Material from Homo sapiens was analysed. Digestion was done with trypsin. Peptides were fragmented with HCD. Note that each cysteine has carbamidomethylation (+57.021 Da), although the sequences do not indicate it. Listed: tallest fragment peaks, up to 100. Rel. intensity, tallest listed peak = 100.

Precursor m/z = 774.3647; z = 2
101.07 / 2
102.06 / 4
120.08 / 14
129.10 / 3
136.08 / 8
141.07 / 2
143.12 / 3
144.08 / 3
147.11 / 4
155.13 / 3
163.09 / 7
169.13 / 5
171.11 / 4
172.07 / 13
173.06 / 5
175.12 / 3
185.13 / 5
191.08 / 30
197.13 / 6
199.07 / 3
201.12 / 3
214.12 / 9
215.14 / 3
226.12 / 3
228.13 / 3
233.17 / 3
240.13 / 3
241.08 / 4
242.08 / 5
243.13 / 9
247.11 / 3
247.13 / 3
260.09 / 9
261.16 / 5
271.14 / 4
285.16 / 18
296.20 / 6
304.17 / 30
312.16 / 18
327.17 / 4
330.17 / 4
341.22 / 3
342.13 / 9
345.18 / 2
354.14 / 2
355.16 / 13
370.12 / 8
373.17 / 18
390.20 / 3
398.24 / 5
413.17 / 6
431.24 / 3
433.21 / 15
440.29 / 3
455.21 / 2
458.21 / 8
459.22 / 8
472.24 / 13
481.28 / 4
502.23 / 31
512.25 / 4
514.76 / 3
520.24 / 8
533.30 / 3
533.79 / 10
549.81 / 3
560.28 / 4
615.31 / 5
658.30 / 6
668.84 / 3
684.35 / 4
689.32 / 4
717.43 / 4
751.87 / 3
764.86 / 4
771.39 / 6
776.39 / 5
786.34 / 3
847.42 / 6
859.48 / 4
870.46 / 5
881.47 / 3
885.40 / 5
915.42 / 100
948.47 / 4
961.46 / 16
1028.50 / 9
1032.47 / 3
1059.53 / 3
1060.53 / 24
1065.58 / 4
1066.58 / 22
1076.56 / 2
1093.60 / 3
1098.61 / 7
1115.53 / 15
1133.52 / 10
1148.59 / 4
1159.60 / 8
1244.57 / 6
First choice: [Carbamyl]-FLESLPEEEQQR (0.90)
Chemical formula: C66H102N18O25
Monoisotopic mass: 1546.7264 Da
Precursor error: -7.4 ppm
Protein match: Nucleolar transcription factor 1 (UBTF, P17480)
Location: 361-372
Taxon: Homo sapiens
Neutral mass: 1546.715 Da
Residues the ladder does not order: P6-E7
Interpreted peaks:
Q immonium 101.07
E immonium 102.06
F immonium 120.08
a1 163.09
y1 175.12
b1 191.08
b2 304.17
internal LES-H2O 312.16
internal LES 330.17
y3 431.24
b3 433.21
y7^2+ 458.21
b4-H2O 502.23
y8^2+ 514.76
b4 520.24
y4 560.28
b5-H2O 615.31
y5 689.32
y7 915.42
y8 1028.50
y9 1115.53
y10 1244.57